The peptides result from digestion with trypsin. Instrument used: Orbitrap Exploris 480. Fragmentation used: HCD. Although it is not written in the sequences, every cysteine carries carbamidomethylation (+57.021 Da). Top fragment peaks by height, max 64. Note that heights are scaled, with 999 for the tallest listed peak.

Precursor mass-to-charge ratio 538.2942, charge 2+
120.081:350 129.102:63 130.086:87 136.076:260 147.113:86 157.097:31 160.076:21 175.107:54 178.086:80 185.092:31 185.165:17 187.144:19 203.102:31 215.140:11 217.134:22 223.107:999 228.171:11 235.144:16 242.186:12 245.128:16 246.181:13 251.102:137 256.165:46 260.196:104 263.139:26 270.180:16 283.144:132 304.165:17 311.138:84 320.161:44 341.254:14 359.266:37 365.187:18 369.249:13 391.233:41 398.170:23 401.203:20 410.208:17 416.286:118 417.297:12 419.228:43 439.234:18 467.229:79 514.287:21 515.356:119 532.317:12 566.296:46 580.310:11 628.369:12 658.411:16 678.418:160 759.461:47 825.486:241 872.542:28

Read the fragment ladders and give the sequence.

Precursor at m/z 538.2942 and 2+, hence neutral mass 1074.574 Da.

y ions: C-terminus first, starting mass water plus a proton (19.018):
y1 147.113: +128.095 = K
y2 260.196: +113.083 = L/I
y3 359.266: +99.070 = V
y4 416.286: +57.020 = G
y5 515.356: +99.070 = V
y6 678.418: +163.062 = Y
y7 825.486: +147.068 = F
Intact peptide (MH+) less the final y ion: 250.10 = a gap (could be S + Y, in either order)

b series from the N-terminal end, starting value H+ (1.007):
b2 251.102: +250.095 = a gap (could be S + Y, in either order)
b3 398.170: +147.068 = F

Reading, N- to C-terminus: [gap 250.095]FYVGVLK (unresolved stretches are given as masses). I and L are not distinguished.

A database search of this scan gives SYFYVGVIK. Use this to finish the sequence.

250.095 = SY (calculated 250.095)
Total: 1074.575 Da calculated, 1074.574 Da from the precursor.

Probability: 99%
Peak labels: 120.081 [Imm-F] | 129.102 [y1-18] | 130.086 [y1-17] | 136.076 [Imm-Y] | 147.113 [y1] | 157.097 [internal VG] | 223.107 [a2] | 235.144 [internal YV-28] | 242.186 [y2-18] | 251.102 [b2] | 256.165 [internal VGV] | 260.196 [y2] | 263.139 [internal YV] | 270.180 [internal GVI] | 283.144 [internal YF-28] | 311.138 [internal YF] | 320.161 [internal YVG] | 341.254 [y3-18] | 359.266 [y3] | 369.249 [internal VGVI] | 398.170 [b3] | 410.208 [internal FYV] | 416.286 [y4] | 419.228 [internal YVGV] | 467.229 [internal FYVG] | 515.356 [y5] | 678.418 [y6] | 825.486 [y7]